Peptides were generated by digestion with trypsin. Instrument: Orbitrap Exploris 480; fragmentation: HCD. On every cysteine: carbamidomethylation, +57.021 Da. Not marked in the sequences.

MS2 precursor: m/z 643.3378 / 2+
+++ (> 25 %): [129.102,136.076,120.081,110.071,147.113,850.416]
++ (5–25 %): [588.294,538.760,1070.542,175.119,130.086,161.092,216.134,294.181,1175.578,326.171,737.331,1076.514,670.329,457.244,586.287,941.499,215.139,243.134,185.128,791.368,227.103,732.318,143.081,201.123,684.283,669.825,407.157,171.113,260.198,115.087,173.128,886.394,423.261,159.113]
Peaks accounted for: immonium F 120.081, y1-H2O 129.102, y1-NH3 130.086, immonium Y 136.076, y1 147.113, b2 216.134, y2 294.181, y3 457.244, y4 586.287, y7 941.499, y8 1070.542
Candidate: SKEELIEYFK (secure, 99%)
Theoretical neutral mass: 1284.6602 Da; Precursor mass error: +0.7 ppm; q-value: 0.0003; Order not shown by the fragments: S1-K2, E4-I6